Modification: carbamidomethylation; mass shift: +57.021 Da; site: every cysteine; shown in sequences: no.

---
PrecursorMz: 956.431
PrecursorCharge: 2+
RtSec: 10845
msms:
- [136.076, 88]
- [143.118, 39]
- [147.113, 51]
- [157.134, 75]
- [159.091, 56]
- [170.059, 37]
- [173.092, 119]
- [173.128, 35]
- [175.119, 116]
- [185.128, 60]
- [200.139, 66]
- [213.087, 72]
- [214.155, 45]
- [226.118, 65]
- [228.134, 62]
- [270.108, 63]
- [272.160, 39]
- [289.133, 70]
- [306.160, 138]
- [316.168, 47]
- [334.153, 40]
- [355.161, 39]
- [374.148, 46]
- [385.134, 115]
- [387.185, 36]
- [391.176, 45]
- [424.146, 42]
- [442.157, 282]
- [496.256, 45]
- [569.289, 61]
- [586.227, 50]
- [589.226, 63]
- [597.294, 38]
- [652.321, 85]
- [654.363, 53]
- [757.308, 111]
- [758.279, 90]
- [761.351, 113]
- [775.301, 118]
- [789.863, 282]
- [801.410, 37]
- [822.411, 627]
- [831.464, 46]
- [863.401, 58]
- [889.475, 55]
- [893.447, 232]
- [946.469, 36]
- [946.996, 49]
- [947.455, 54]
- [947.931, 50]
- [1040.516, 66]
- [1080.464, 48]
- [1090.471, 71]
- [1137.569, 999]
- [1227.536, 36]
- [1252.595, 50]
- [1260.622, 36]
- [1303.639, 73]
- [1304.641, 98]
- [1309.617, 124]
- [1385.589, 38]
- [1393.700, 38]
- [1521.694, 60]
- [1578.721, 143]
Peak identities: imm. Y 136.076; imm. W 159.091; y1 175.119; PD internal 213.087; PQ internal 226.118; GPD internal 270.108; a2 306.160; PFA internal 316.168; b2 334.153; PDGD internal 385.134; b3 391.176; y4 496.256; y10(2+) 569.289; y5 597.294; y14(2+) 761.351; b7 775.301; y15(2+) 789.863; y7 822.411; y16(2+) 863.401; y8 893.447; precursor-NH3(2+) 947.931; y9 1040.516; b10 1090.471; y10 1137.569; y11 1252.595; y12 1309.617; y14 1521.694; y15 1578.721
Top hit: WFGPDGDPFAPQTSYAR
Assignment confidence: 90%
Modified residues: none; Monoisotopic mass: 1910.8588 Da; Matched intensity: 64%; Cleavages seen: 12 of 16; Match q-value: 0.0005

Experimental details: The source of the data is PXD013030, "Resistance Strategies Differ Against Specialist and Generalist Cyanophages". Sample details: organism: Synechococcus; treatment: cyanophage infection. Digested with trypsin. Fragmentation was carried out by HCD, with Q Exactive as the instrument.